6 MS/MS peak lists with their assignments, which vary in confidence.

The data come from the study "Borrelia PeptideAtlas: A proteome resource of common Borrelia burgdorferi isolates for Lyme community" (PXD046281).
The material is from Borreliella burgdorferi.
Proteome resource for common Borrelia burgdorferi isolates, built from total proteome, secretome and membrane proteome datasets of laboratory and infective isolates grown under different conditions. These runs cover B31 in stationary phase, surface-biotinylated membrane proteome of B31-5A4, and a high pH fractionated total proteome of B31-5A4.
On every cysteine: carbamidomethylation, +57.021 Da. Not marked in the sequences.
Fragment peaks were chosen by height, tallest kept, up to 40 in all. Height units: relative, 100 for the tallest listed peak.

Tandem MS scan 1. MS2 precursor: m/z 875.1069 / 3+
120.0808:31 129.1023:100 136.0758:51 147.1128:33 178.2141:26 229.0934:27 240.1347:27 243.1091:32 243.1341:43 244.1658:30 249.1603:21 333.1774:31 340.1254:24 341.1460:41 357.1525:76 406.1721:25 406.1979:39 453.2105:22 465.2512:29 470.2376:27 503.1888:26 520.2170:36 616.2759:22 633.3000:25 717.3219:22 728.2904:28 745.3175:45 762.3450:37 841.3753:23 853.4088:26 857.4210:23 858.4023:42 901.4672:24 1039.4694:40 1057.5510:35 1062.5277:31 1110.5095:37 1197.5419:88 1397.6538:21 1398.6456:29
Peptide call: unassigned
Precursor neutral mass: 2622.299 Da

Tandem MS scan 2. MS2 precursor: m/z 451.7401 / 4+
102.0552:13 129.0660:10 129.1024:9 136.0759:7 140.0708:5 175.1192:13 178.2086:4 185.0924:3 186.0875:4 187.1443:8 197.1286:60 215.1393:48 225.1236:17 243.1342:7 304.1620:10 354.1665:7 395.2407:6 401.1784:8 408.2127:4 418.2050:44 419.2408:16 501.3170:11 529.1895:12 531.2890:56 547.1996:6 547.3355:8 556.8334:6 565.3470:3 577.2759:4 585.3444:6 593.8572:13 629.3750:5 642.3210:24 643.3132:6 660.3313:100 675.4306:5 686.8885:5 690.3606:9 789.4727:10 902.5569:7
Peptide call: QTN(+0.98)SDAGQVINKKPFR - 85%; alternatively Q(+0.98)TNSDAGQVINKKPFR - 10%
Too few site-determining ions to place the modification firmly.
PTMs: deamidation on N3
Precursor mass error: +2.1 ppm
Precursor neutral mass: 1802.931 Da
Stretches of unproven order: Q1-S4, P14-F15
Labelled peaks, assuming the first:
y1: 175.1192
y3: 419.2408
y4: 547.3355
y5: 675.4306
y6: 789.4727
y6^2: 395.2407
y7: 902.5569
y8^2: 501.3170
y9^2: 565.3470
y10^2: 593.8572
y11^2: 629.3750
y12^2: 686.8885
b5: 547.1996
y9-17^2: 556.8334
y10-17^2: 585.3444
b5-18: 529.1895

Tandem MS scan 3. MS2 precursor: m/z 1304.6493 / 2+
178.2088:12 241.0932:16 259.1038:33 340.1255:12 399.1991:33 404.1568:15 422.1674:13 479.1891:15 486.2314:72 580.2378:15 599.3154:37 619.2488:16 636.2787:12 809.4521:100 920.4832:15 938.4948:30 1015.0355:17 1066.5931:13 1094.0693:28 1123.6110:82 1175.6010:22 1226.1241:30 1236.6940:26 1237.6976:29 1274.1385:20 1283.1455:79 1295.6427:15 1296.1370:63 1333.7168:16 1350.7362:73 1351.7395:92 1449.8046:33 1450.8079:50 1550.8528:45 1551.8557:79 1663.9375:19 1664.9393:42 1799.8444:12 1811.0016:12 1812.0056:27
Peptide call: none found
Precursor neutral mass: 2607.284 Da

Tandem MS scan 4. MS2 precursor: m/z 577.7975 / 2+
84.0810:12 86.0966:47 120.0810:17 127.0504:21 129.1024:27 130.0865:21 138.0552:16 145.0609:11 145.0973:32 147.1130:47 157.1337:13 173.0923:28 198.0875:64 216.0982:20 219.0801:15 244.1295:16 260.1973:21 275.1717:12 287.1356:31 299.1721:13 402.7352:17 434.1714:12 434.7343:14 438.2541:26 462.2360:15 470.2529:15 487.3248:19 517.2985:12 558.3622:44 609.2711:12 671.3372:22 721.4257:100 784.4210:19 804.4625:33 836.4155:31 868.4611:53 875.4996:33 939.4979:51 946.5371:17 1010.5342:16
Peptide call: (+42.01)-TAAM(+15.99)YANLIK isolated at M+1 - 90%
PTMs: acetylation on the N-terminus and oxidation on M4
Precursor neutral mass: 1153.580 Da (M+1 peak)
Stretches of unproven order: N7-L8
Labelled peaks:
y1: 147.1130
y2: 260.1973
y4: 487.3248
y5: 558.3622
y6: 721.4257
y7: 868.4611
y7^2: 434.7343
y8: 939.4979
y8^2: 470.2529
y9: 1010.5342
y1-18: 129.1024
y1-17: 130.0865
y7-64: 804.4625
y7-64^2: 402.7352
y8-64: 875.4996
y8-64^2: 438.2541
y9-64: 946.5371
int AM(+15.99): 219.0801
int ANL: 299.1721
int YANL: 462.2360
imm(K-17): 84.0810
imm(L/I): 86.0966

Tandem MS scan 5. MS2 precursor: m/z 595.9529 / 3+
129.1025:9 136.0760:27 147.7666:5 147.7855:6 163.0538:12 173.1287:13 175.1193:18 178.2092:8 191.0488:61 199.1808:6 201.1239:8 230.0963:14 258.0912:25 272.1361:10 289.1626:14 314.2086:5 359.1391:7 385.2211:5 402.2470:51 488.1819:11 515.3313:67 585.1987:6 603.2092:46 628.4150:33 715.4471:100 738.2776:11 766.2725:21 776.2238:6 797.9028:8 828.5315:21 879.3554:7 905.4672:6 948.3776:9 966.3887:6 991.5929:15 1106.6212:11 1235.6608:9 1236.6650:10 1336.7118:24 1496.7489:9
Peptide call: (+42.01)-M(+15.99)PCTEDYLSLILNR isolated at M+3 - 99%
PTMs: acetylation on the N-terminus and oxidation on M1
Precursor neutral mass: 1784.837 Da (M+3 peak)
Stretches of unproven order: M1-P2
Labelled peaks:
y1: 175.1193
y2: 289.1626
y3: 402.2470
y4: 515.3313
y5: 628.4150
y6: 715.4471
y7: 828.5315
y8: 991.5929
y9: 1106.6212
y10: 1235.6608
y11: 1336.7118
y12: 1496.7489
y2-17: 272.1361
y3-17: 385.2211
int LS-28: 173.1287
int LS: 201.1239
int PC-28: 230.0963
int PC: 258.0912
int LSL: 314.2086
int PCT: 359.1391
int PCTE: 488.1819
int PCTED: 603.2092
int PCTEDY: 766.2725
imm(Y): 136.0760
y10 isotope: 1236.6650

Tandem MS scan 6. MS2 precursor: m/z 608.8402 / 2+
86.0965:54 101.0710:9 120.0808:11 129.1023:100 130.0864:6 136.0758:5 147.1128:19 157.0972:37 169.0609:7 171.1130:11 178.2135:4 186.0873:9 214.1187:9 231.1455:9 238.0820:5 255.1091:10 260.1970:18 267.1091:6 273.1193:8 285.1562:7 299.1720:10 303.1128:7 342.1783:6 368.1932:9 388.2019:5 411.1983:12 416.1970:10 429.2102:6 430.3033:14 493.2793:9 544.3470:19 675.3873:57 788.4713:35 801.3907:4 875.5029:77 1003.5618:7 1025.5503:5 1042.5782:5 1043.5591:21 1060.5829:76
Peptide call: (+42.01)-IGQSIMNGIIK isolated at M+1 - 90%
PTMs: acetylation on the N-terminus
Precursor neutral mass: 1215.666 Da (M+1 peak)
Stretches of unproven order: G8-I9
Labelled peaks:
y1: 147.1128
y2: 260.1970
y4: 430.3033
y5: 544.3470
y6: 675.3873
y7: 788.4713
y8: 875.5029
y9: 1003.5618
y10: 1060.5829
y1-18: 129.1023
y1-17: 130.0864
y9-18^2: 493.2793
y10-18: 1042.5782
y10-17: 1043.5591
int GI: 171.1130
int GQ: 186.0873
int GQS-18: 255.1091
int GQS: 273.1193
int NGI: 285.1562
int MNG: 303.1128
int IMNG: 416.1970
imm(L/I): 86.0965
imm(Q): 101.0710